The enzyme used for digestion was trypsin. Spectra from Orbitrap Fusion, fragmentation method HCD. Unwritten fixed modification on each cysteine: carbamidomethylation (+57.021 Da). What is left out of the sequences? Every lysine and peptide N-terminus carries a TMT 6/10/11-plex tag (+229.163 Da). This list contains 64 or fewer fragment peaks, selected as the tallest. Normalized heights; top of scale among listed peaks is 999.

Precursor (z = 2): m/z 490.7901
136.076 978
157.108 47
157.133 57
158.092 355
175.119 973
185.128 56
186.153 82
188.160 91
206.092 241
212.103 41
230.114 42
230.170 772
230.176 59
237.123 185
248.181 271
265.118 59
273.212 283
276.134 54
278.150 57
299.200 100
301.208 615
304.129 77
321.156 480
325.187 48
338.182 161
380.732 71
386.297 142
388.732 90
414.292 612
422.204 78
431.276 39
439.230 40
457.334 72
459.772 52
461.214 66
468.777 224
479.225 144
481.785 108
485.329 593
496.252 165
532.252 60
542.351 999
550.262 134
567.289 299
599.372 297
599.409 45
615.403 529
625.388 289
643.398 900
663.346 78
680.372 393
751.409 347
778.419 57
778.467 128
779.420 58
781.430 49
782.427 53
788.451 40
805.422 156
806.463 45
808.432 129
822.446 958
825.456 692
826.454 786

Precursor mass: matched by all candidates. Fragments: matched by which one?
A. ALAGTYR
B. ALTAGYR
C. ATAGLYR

Option A, ALAGTYR.

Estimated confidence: almost certain, 99%
Ion assignments:
136.076	Imm-Y
157.108	y1-H2O
157.133	int LA-CO
158.092	y1-NH3
175.119	y1
185.128	int LA
212.103	int AGT-H2O
230.114	int AGT
230.170	cleaved tag
237.123	int TY-CO
265.118	int TY
273.212	a1
301.208	b1
321.156	y2-NH3
338.182	y2
386.297	a2
414.292	b2
422.204	y3-NH3
439.230	y3
457.334	a3
479.225	y4-NH3
481.785	precursor-H2O 2+
485.329	b3
496.252	y4
542.351	b4
550.262	y5-NH3
567.289	y5
615.403	a5
625.388	b5-H2O
643.398	b5
663.346	y6-NH3
680.372	y6
778.467	a6
788.451	b6-H2O
806.463	b6